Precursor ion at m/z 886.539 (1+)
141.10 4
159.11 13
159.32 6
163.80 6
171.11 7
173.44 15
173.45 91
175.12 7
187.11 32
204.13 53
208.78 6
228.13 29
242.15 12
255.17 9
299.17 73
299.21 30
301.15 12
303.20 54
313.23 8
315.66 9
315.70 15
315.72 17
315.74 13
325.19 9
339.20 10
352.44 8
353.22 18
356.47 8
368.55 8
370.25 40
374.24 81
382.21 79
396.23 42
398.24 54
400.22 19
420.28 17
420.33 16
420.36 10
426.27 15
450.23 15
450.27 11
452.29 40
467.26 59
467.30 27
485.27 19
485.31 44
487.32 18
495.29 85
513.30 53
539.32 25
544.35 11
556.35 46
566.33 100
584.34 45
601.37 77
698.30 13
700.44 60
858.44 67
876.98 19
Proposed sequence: SVVGGLAVGK - near certain
Modified residues: none | Share of listed intensity explained: 55% | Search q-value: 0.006 | Source protein: H(+)/Cl(-) exchange transporter 7 (CLCN7, P51798) | Location: 237-246 | Organism: Homo sapiens
Peaks accounted for:
566.33	b7-H2O
495.29	b6-H2O
374.24	y4
382.21	b5-H2O
601.37	y7
299.17	int(GGLA)
700.44	y8
303.20	y3
513.30	b6
204.13	y2
556.35	a7
584.34	b7
485.31	a6
187.11	b2
228.13	int(GGL)
400.22	b5
487.32	y5
159.11	a2
242.15	int(GLA)
544.35	y6
171.11	int(GL)

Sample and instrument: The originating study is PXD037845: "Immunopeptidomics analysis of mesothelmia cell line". Sample source (organism): Homo sapiens. No protease step here; the peptides were measured undigested. MS used: Orbitrap Fusion.